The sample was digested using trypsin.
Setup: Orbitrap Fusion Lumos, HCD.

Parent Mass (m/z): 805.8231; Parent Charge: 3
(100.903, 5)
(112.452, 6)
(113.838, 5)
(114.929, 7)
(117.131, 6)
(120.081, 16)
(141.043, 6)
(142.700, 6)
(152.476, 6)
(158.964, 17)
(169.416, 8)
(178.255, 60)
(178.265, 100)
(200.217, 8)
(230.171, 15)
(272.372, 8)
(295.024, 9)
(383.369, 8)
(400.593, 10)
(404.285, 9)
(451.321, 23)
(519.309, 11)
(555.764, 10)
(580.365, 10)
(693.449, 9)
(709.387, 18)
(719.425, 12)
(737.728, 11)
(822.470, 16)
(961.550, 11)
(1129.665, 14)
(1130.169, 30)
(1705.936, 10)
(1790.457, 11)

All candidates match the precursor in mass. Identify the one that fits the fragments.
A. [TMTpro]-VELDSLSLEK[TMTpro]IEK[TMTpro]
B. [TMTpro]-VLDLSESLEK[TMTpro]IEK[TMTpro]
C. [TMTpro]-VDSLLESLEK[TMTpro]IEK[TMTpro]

Best fit: C

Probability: 0.99
Annotation: y1 at 451.32 | b4 at 719.43 | b2 at 519.31 | b6 at 961.55 | y2 at 580.37 | b1 at 404.29 | y3 at 693.45